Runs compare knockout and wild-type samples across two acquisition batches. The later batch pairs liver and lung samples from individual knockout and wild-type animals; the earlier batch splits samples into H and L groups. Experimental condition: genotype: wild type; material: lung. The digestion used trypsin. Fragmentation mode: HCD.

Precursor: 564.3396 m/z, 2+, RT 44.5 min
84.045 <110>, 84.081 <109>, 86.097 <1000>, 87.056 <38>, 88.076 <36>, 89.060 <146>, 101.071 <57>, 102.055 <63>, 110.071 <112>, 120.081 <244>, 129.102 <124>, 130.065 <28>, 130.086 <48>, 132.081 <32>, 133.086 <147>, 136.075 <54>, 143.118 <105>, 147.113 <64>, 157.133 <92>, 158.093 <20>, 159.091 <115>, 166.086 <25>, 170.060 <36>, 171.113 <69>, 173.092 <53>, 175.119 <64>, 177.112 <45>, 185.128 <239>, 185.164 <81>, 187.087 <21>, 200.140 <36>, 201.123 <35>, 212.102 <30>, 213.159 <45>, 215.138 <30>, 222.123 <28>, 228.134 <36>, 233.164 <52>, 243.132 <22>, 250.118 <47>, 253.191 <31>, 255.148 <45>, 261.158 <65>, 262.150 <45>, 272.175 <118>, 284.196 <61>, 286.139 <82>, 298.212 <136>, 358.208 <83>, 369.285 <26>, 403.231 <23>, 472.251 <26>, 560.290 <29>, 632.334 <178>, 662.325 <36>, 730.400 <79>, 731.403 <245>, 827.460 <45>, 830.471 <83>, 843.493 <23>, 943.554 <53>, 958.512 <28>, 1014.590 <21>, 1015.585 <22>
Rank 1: IALVVGALESR [strong, 90%]
Precursor error: -5.6 ppm
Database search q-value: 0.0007
Specificity: one end was not made by the enzyme
Ion assignments:
y1: 175.12
y2: 262.15
y6: 632.33
y7: 731.40
y8: 830.47
y9: 943.55
y10: 1014.59
b2: 185.13
b3: 298.21
y1-NH3: 158.09
a2: 157.13
internal LV-CO: 185.16
internal LV: 213.16
internal LE-CO: 215.14
internal VGA: 228.13
internal LE: 243.13
internal ALV: 284.20
immonium E-H2O: 84.05
immonium L/I: 86.10
immonium E: 102.06
y10 13C: 1015.59